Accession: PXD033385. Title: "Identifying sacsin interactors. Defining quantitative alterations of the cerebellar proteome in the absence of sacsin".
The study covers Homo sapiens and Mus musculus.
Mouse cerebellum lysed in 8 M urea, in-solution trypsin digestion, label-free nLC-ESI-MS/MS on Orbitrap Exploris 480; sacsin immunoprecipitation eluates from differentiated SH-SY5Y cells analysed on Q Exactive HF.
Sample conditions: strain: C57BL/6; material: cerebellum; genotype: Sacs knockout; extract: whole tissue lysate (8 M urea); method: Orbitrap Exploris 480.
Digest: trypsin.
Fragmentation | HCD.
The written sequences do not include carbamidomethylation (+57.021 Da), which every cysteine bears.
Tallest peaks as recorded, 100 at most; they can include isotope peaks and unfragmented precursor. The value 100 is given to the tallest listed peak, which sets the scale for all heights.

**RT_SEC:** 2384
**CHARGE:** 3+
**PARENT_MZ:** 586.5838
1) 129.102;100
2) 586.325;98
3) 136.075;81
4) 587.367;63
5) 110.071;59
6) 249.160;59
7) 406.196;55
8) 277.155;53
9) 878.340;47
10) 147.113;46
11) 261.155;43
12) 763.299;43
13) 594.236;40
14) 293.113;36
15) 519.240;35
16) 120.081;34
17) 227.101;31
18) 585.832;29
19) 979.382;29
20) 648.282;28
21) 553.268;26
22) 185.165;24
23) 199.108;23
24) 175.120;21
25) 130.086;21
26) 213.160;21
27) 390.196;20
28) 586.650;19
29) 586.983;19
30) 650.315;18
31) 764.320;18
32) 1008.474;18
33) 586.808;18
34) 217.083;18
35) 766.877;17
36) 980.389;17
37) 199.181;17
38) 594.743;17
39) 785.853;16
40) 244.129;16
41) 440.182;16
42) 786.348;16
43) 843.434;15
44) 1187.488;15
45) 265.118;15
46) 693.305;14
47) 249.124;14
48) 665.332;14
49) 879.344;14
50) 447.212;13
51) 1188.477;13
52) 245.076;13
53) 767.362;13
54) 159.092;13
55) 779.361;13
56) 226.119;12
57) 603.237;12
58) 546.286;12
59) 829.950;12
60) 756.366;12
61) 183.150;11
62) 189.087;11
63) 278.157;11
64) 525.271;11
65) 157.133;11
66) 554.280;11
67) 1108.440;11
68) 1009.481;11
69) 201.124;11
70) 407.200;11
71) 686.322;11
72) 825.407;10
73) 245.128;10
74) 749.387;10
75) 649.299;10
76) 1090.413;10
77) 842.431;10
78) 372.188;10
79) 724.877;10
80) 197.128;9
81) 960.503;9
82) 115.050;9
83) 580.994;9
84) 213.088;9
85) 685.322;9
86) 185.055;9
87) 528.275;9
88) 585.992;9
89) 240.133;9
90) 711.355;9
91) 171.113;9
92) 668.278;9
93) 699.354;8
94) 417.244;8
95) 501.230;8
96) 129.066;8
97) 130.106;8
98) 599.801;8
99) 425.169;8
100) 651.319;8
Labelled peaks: y1 (147.113), y2 (261.155), y3 (390.196), y4 (519.240), y5 (648.282), y6 (763.299), y7 (878.340), y8 (979.382), y9 (1108.440), y10^2 (603.237), b2 (277.155), b3 (406.196), b4 (553.268), b5 (650.315), b6 (779.361), y1-H2O (129.102), y1-NH3 (130.086), y2-NH3 (244.129), y3-H2O (372.188), y4-H2O (501.230), y9-H2O (1090.413), y10-H2O^2 (594.236), a2 (249.160), a4 (525.271), internal TD-CO (189.087), internal PE-CO (199.108), internal TD (217.083), internal PE (227.101), internal DE (245.076), internal FP (245.128), internal YE-CO (265.118), internal YE (293.113), internal YEF (440.182), immonium F (120.081), immonium Y (136.075), y1-H2O isotope (130.106), b2 isotope (278.157), b3 isotope (407.200), y10-H2O^2 isotope (594.743), b5 isotope (651.319), y7 isotope (879.344), y8 isotope (980.389)
Suggested sequence: IYEFPETDDEEENK
Chance of being right: 99%
Elemental formula: C76H108N16O32
Monoisotopic mass: 1756.7316 Da
Explained intensity: 55%
Backbone bonds with an ion: 12 of 13
Order not fixed by the main ion series: I1-Y2